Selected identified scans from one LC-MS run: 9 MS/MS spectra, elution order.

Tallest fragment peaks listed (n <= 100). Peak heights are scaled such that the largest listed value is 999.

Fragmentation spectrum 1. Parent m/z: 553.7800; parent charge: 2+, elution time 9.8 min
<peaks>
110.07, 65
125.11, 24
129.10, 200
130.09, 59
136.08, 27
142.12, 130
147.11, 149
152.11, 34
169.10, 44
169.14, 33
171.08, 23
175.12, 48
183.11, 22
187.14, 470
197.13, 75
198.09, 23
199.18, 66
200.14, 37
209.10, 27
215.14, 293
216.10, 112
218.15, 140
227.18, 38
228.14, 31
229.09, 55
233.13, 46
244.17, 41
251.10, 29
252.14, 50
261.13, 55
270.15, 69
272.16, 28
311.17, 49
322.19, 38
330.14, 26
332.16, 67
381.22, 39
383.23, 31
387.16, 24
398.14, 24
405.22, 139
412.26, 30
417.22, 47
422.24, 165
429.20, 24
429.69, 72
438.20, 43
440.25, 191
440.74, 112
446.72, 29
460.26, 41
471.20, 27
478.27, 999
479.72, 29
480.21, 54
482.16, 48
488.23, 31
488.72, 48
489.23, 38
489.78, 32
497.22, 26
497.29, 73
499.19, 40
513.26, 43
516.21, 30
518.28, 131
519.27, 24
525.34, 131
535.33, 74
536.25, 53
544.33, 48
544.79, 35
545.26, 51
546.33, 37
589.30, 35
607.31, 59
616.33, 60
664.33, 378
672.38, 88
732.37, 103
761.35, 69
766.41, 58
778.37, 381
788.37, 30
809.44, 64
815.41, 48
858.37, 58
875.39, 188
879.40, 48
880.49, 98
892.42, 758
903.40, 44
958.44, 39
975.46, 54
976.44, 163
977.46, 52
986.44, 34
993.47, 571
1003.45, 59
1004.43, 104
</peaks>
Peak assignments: 129.10 -> y1-H2O | 130.09 -> y1-NH3 | 136.08 -> immonium Y | 147.11 -> y1 | 187.14 -> a2 | 197.13 -> b2-H2O | 198.09 -> internal TN-H2O | 200.14 -> y2-H2O | 215.14 -> b2 | 216.10 -> internal TN | 218.15 -> y2 | 229.09 -> internal NN | 233.13 -> internal PY-CO | 261.13 -> internal PY | 311.17 -> b3-H2O | 332.16 -> internal PYA | 381.22 -> y3 | 387.16 -> internal TNNG | 438.20 -> y8-NH3 2+ | 446.72 -> y8 2+ | 460.26 -> y4-H2O | 478.27 -> y4 | 488.23 -> y9-H2O 2+ | 589.30 -> y5-H2O | 607.31 -> y5 | 664.33 -> y6 | 761.35 -> y7-NH3 | 778.37 -> y7 | 875.39 -> y8-NH3 | 892.42 -> y8 | 975.46 -> y9-H2O | 976.44 -> y9-NH3 | 993.47 -> y9
Candidate: ITNNGEPYAK, high
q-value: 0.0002
Residues whose order the peaks leave open: none

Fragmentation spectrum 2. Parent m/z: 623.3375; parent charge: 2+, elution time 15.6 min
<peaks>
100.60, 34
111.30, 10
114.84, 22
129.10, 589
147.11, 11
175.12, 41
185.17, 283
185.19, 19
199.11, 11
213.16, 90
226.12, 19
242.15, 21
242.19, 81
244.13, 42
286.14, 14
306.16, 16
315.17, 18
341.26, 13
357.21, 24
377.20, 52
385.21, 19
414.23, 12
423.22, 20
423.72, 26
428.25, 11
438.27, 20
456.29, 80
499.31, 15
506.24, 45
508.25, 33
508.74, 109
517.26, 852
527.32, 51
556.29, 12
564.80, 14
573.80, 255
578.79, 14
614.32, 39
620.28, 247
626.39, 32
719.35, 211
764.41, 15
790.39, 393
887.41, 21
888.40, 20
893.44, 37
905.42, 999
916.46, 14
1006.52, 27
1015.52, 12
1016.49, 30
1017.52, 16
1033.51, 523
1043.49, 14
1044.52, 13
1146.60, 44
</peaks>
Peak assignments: 175.12 -> y1 | 185.17 -> a2 | 213.16 -> b2 | 242.19 -> internal LK | 244.13 -> internal KD | 286.14 -> internal DAV | 306.16 -> y2 | 315.17 -> internal KDA | 341.26 -> b3 | 357.21 -> internal LKD | 377.20 -> y3 | 414.23 -> internal KDAV | 428.25 -> internal LKDA | 438.27 -> b4-H2O | 456.29 -> b4 | 506.24 -> y4 | 508.25 -> y9-H2O 2+ | 508.74 -> y9-NH3 2+ | 517.26 -> y9 2+ | 527.32 -> b5 | 564.80 -> y10-H2O 2+ | 573.80 -> y10 2+ | 620.28 -> y5 | 626.39 -> b6 | 719.35 -> y6 | 790.39 -> y7 | 887.41 -> y8-H2O | 905.42 -> y8 | 1016.49 -> y9-NH3 | 1033.51 -> y9 | 1146.60 -> y10
Candidate: VLKDAVNEAMR, high
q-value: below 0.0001
Residues whose order the peaks leave open: none

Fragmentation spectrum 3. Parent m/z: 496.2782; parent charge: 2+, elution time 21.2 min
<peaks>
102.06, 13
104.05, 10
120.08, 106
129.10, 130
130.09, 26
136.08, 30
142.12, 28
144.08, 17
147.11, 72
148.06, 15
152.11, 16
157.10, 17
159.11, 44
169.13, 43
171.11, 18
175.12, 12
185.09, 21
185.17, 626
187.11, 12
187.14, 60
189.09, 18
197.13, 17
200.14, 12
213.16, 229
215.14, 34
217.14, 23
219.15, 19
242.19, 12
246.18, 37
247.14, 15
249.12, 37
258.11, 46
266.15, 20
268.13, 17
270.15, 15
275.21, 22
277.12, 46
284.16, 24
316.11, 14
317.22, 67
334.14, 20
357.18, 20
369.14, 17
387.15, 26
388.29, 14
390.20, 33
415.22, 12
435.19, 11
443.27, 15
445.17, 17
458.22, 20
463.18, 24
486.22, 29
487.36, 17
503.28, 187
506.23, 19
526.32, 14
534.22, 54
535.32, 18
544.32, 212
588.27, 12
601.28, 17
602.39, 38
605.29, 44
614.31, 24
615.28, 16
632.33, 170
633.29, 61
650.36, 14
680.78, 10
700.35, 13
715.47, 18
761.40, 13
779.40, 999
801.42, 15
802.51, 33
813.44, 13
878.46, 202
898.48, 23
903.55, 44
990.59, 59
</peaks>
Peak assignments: 102.06 -> immonium E | 120.08 -> immonium F | 129.10 -> y1-H2O | 130.09 -> y1-NH3 | 147.11 -> y1 | 171.11 -> internal AV | 185.17 -> a2 | 213.16 -> b2 | 219.15 -> internal VF-CO | 246.18 -> y2 | 247.14 -> internal VF | 249.12 -> internal FE-CO | 258.11 -> internal GEA | 277.12 -> internal FE | 316.11 -> internal EGE | 317.22 -> y3 | 334.14 -> internal FEG | 357.18 -> internal GEAV | 387.15 -> internal EGEA | 390.20 -> y7 2+ | 463.18 -> internal FEGE | 503.28 -> y5 | 614.31 -> y6-H2O | 632.33 -> y6 | 779.40 -> y7 | 878.46 -> y8
Candidate: IVFEGEAVK, high
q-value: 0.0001
Residues whose order the peaks leave open: G5-E6
Likely interfering peptide: LTSVPSTSIDVIKK/3 at m/z 496.63, with 215.14 -> b2 | 275.21 -> y2 | 388.29 -> y3 | 487.36 -> y4 | 602.39 -> y5 | 715.47 -> y6 | 903.55 -> y8 | 990.59 -> y9

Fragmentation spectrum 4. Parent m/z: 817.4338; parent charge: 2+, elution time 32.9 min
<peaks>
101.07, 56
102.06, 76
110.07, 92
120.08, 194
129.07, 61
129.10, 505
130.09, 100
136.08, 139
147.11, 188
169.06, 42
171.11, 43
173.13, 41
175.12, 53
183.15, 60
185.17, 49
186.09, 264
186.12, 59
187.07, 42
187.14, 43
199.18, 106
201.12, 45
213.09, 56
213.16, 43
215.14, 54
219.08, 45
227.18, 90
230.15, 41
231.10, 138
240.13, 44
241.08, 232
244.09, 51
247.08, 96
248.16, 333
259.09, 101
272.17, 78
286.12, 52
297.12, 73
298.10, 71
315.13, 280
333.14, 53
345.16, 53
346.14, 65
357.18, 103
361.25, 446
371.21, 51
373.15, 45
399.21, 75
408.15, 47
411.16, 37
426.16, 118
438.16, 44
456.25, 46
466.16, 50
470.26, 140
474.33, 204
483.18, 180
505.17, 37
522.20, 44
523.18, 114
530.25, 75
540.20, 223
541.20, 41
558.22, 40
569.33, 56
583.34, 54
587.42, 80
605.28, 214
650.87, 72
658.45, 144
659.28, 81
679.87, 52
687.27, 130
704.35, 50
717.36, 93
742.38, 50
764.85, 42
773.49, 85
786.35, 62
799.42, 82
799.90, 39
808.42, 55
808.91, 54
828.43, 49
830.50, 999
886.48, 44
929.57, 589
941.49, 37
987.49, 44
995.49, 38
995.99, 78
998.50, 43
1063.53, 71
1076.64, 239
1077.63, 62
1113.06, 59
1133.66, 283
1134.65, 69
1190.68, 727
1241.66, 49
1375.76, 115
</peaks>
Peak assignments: 101.07 -> immonium Q | 102.06 -> a1 | 120.08 -> immonium F | 129.10 -> y1-H2O | 130.09 -> y1-NH3 | 147.11 -> y1 | 169.06 -> internal EG-H2O | 186.09 -> internal GQ | 187.07 -> internal EG | 187.14 -> internal IT-CO | 199.18 -> internal LI-CO | 215.14 -> internal IT | 227.18 -> internal LI | 230.15 -> y2-H2O | 231.10 -> a2 | 241.08 -> b2-H2O | 244.09 -> internal GDA | 248.16 -> y2 | 259.09 -> b2 | 297.12 -> internal EGQ-H2O | 298.10 -> b3-H2O | 315.13 -> internal EGQ | 357.18 -> internal GDAL | 361.25 -> y3 | 426.16 -> b4-H2O | 474.33 -> y4 | 483.18 -> b5-H2O | 540.20 -> b6-H2O | 558.22 -> b6 | 587.42 -> y5 | 650.87 -> y13-H2O 2+ | 658.45 -> y6 | 679.87 -> y14-NH3 2+ | 687.27 -> b7-H2O | 808.42 -> precursor-H2O 2+ | 808.91 -> precursor-NH3 2+ | 830.50 -> y8 | 929.57 -> y9 | 1076.64 -> y10 | 1133.66 -> y11 | 1190.68 -> y12 | 1375.76 -> y14
Candidate: EEGQGGFVGDALIITK, fairly high
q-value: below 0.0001
Residues whose order the peaks leave open: G3-Q4, G9-D10

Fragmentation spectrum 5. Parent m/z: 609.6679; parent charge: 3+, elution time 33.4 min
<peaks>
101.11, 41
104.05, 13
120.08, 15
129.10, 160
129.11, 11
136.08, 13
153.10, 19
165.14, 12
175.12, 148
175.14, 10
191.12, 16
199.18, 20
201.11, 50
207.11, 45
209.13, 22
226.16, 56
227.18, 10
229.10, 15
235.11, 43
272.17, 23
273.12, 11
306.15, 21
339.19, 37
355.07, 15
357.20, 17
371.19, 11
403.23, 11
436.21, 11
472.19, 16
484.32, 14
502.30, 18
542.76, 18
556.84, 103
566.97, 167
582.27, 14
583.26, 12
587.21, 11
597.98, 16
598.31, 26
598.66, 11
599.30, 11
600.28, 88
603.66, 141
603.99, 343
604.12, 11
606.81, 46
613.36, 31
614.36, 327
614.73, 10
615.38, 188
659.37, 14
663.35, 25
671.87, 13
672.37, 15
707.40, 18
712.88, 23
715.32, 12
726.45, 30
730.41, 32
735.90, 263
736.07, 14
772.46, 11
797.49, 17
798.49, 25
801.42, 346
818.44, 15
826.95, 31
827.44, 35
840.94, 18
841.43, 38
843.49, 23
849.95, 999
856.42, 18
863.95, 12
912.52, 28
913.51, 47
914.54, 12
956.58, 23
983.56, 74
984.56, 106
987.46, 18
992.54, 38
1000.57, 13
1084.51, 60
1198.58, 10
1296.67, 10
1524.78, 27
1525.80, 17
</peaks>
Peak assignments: 101.11 -> a1 | 104.05 -> immonium M | 129.11 -> immonium R | 175.12 -> y1 | 199.18 -> internal II-CO | 201.11 -> internal PM-CO | 209.13 -> b2-NH3 | 226.16 -> b2 | 227.18 -> internal II | 229.10 -> internal PM | 273.12 -> y2-NH3 | 339.19 -> b3-H2O | 357.20 -> b3 | 403.23 -> y3 | 436.21 -> b8 2+ | 472.19 -> internal PMGAD | 502.30 -> y4 | 556.84 -> y9 2+ | 566.97 -> y15 3+ | 582.27 -> b6-H2O | 583.26 -> b6-NH3 | 600.28 -> b6 | 603.66 -> precursor-H2O 3+ | 603.99 -> precursor-NH3 3+ | 606.81 -> b11 2+ | 614.36 -> y10 2+ | 615.38 -> y5 | 663.35 -> b12 2+ | 671.87 -> y11 2+ | 672.37 -> y11 2+ iso1 | 707.40 -> y12 2+ | 712.88 -> b13 2+ | 715.32 -> b7 | 730.41 -> y6 | 735.90 -> y13 2+ | 801.42 -> y14 2+ | 840.94 -> y15-H2O 2+ | 841.43 -> y15-NH3 2+ | 843.49 -> y7 | 849.95 -> y15 2+ | 956.58 -> y8
Candidate: KPMGADDRIIDIVLDR, high
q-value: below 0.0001
Residues whose order the peaks leave open: L14-D15

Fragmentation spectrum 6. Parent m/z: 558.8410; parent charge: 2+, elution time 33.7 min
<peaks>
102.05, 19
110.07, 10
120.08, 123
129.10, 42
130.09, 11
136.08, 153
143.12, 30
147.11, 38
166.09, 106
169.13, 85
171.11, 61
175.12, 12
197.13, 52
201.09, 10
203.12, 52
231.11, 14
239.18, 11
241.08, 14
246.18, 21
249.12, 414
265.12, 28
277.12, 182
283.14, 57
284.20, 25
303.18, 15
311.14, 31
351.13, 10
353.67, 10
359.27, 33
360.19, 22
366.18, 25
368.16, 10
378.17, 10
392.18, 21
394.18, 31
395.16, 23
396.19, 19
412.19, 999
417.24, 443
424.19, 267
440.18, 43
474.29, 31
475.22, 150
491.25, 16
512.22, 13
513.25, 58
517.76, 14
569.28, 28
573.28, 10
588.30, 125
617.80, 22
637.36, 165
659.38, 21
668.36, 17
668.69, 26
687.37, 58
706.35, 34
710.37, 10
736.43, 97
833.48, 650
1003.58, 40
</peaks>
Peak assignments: 129.10 -> y1-H2O | 130.09 -> y1-NH3 | 136.08 -> immonium Y | 143.12 -> a2 | 147.11 -> y1 | 171.11 -> b2 | 246.18 -> y2 | 284.20 -> b3 | 359.27 -> y3 | 360.19 -> internal PVY | 392.18 -> internal YDI | 417.24 -> y7 2+ | 474.29 -> y4 | 475.22 -> internal PVYD | 491.25 -> internal VYDI | 588.30 -> internal PVYDI | 637.36 -> y5 | 687.37 -> internal PVYDIV | 736.43 -> y6 | 833.48 -> y7 | 1003.58 -> y9
Candidate: LGIPVYDIVK, high
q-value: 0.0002
Residues whose order the peaks leave open: none

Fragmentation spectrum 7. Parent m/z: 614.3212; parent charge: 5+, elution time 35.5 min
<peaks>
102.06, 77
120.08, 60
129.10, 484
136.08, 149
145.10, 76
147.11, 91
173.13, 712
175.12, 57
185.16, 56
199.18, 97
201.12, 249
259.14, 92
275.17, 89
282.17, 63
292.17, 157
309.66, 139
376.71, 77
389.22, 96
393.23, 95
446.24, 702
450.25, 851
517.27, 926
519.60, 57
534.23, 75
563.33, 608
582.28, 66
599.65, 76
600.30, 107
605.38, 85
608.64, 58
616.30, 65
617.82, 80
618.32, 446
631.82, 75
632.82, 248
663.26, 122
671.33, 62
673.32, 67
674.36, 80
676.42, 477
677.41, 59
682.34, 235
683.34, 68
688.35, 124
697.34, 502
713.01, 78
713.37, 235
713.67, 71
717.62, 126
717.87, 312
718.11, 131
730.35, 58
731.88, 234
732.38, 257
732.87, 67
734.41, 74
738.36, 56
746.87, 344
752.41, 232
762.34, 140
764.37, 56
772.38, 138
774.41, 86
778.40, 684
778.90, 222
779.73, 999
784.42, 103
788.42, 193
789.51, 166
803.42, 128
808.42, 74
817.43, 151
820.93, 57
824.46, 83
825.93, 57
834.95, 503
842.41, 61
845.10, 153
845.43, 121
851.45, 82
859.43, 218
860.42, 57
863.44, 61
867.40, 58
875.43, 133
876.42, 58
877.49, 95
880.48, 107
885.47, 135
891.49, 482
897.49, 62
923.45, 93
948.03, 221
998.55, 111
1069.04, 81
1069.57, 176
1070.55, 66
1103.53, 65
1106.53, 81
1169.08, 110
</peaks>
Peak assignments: 102.06 -> immonium E | 120.08 -> immonium F | 129.10 -> y1-H2O | 136.08 -> immonium Y | 147.11 -> y1 | 173.13 -> a2 | 201.12 -> b2 | 259.14 -> y6 2+ | 275.17 -> y3 | 292.17 -> internal YK | 309.66 -> y7 2+ | 389.22 -> y4 | 446.24 -> y5 | 517.27 -> y6 | 534.23 -> internal FRDD | 617.82 -> b10 2+ | 618.32 -> y7 | 632.82 -> y12 2+ | 682.34 -> b11 2+ | 697.34 -> y13 2+ | 731.88 -> b12 2+ | 732.38 -> b12 2+ iso1 | 734.41 -> b6 | 738.36 -> y14-NH3 2+ | 746.87 -> y14 2+ | 779.73 -> b19 3+ | 788.42 -> b13 2+ | 803.42 -> y15 2+ | 817.43 -> b20 3+ | 859.43 -> y23 3+ | 1106.53 -> b9 | 1169.08 -> b19 2+
Candidate: SIYKIEENEKEVLVEFRDDITAGNGAK, high
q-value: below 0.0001
Residues whose order the peaks leave open: S1-I2, Y3-K4, I5-E6, E7-E9, F16-D19, G25-A26
Likely interfering peptide: SPSTDKGVILAKENDILLIGFAR/4 at m/z 615.10, with 175.12 -> y1 | 393.23 -> y3 | 450.25 -> y4 | 563.33 -> y5 | 616.30 -> b6 | 676.42 -> y6 | 772.38 -> b8 | 885.47 -> b9 | 998.55 -> b10

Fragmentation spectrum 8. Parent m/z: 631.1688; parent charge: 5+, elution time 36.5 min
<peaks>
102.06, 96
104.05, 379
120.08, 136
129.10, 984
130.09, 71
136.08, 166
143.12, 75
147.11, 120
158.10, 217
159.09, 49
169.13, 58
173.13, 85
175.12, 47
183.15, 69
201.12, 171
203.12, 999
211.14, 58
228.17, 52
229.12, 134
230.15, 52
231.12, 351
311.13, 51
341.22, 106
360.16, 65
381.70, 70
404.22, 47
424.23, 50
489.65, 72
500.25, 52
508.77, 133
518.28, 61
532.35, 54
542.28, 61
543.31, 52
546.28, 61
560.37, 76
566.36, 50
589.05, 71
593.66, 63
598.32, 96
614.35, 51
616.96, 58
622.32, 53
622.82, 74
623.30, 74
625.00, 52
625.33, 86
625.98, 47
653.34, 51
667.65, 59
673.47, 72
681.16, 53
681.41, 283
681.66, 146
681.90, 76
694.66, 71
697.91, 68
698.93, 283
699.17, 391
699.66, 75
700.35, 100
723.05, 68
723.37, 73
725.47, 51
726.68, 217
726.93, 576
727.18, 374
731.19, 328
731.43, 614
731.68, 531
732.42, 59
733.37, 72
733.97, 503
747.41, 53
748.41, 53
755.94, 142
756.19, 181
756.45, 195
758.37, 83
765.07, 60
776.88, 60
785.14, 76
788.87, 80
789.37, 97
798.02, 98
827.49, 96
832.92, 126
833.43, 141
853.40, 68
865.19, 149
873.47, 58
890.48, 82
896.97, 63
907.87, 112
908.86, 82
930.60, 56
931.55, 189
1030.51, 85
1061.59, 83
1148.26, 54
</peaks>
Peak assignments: 102.06 -> immonium E | 104.05 -> immonium M | 129.10 -> y1-H2O | 130.09 -> y1-NH3 | 147.11 -> y1 | 203.12 -> a2 | 231.12 -> b2 | 341.22 -> internal GLGL | 360.16 -> b3 | 489.65 -> y14 3+ | 532.35 -> y15 3+ | 560.37 -> y5 | 589.05 -> y17 3+ | 673.47 -> y6 | 725.47 -> y14-NH3 2+ | 733.97 -> y14 2+ | 798.02 -> y15 2+ | 827.49 -> y23 3+ | 865.19 -> y24 3+ | 907.87 -> y26 3+ | 930.60 -> y8 | 931.55 -> y27 3+ | 1030.51 -> b10
Candidate: MVEAGALETKEIDAVKPGLGLVEKLALTKK, fairly high
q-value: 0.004
Residues whose order the peaks leave open: M1-V2, G5-A6, E8-K10, E11-D13, A14-V15, P17-V22, E23-K24, A26-K29

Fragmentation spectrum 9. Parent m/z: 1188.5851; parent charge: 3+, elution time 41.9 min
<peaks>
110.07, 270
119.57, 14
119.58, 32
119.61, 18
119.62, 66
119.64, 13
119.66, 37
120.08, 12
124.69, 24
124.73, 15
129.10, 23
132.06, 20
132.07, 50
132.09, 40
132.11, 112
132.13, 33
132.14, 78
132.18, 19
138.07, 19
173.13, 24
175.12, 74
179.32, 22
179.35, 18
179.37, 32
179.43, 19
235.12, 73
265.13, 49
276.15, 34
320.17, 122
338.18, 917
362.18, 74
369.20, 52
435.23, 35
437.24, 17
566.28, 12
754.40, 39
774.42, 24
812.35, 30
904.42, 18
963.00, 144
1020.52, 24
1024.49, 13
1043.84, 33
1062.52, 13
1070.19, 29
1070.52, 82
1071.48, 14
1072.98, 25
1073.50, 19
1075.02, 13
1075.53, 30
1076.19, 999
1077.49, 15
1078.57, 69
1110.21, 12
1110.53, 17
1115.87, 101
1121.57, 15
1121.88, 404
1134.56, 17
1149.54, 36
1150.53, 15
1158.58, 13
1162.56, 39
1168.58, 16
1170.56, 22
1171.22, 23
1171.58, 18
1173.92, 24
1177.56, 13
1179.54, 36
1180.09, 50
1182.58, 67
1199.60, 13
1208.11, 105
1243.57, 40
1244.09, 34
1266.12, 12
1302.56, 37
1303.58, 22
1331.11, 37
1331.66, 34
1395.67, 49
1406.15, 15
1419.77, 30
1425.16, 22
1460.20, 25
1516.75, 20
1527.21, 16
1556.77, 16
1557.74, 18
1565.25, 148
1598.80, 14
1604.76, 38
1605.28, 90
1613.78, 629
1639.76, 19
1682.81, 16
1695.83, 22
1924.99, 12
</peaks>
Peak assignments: 110.07 -> immonium H | 120.08 -> immonium F | 173.13 -> a2 | 175.12 -> y1 | 235.12 -> internal HP | 320.17 -> b3-H2O | 338.18 -> b3 | 369.20 -> y3 | 435.23 -> b4 | 437.24 -> internal PPLE | 566.28 -> internal PPLEE | 754.40 -> y7 | 774.42 -> b7 | 963.00 -> y17 2+ | 1020.52 -> y18 2+ | 1072.98 -> b18 2+ | 1076.19 -> y28 3+ | 1078.57 -> y10 | 1121.88 -> y29 3+ | 1134.56 -> y20 2+ | 1149.54 -> b10 | 1170.56 -> b20-NH3 2+ | 1182.58 -> precursor-H2O 3+ | 1199.60 -> y21-NH3 2+ | 1208.11 -> y21 2+ | 1243.57 -> b21 2+ | 1331.11 -> y23 2+ | 1395.67 -> b12 | 1419.77 -> y13 | 1425.16 -> b25-H2O 2+ | 1460.20 -> y25 2+ | 1516.75 -> y26 2+ | 1556.77 -> y27-NH3 2+ | 1565.25 -> y27 2+ | 1604.76 -> y28-H2O 2+ | 1605.28 -> y28-NH3 2+ | 1613.78 -> y28 2+ | 1639.76 -> b14 | 1924.99 -> y17
Candidate: TVHPPLEEMDFVEDYARDLVEPLNGAKEGHR, high
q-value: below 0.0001
Residues whose order the peaks leave open: T1-V2, M9-D10, Y15-D18, L19-E21, P22-N24, G25-E28, G29-H30

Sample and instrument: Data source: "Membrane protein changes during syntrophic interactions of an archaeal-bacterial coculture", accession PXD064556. Organisms in this study: Nitratidesulfovibrio vulgaris str. Hildenborough and Methanococcus maripaludis S2. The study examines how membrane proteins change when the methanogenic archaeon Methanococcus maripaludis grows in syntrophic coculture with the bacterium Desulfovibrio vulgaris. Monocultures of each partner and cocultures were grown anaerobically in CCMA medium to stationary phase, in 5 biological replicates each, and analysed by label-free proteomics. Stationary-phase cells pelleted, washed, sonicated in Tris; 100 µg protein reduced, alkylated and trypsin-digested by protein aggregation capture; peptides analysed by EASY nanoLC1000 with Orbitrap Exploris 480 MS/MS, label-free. Sample conditions: treatment: monoculture; material: whole cells; medium: CCMA medium, anaerobic, 37 °C; time: stationary phase. Digestion protease: trypsin. Tandem mass spectra were obtained on Orbitrap Exploris 480 by means of HCD fragmentation.